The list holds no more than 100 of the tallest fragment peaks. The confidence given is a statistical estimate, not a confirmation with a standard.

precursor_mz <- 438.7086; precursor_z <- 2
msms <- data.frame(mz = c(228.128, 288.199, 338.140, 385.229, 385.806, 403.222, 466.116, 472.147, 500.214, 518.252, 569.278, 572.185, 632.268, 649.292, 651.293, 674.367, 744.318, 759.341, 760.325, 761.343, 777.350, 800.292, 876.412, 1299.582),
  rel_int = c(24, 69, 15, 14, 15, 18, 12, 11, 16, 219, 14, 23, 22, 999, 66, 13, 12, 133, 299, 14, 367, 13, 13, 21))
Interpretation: VQMDDLR
Confidence: 0.99
Other contenders: -
Modifications: none
Chemical formula: C35H61N11O13S
Calculated monoisotopic mass: 875.4171 Da
Share of listed intensity explained: 88%
Cleavages seen: 5 of 6
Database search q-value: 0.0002
Protein match: MIF4G domain-containing protein (PDIGIT_LOCUS13472, A0A9W4XYS2)
Location: 1284-1290
Measured neutral mass: 875.403 Da
Fragment annotation: 288.199 is y2 | 403.222 is y3 | 518.252 is y4 | 632.268 is y5-NH3 | 649.292 is y5 | 759.341 is y6-H2O | 760.325 is y6-NH3 | 777.350 is y6 | 876.412 is parent

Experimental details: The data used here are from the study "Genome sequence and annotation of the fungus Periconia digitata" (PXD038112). The material is from Periconia digitata. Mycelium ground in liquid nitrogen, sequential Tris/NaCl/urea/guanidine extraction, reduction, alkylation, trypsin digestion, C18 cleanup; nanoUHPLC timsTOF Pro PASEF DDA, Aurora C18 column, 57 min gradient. Recorded for this sample: strain: Y3 (CNCM I-4278); material: mycelium. Digest: trypsin. Data were collected on timsTOF Pro.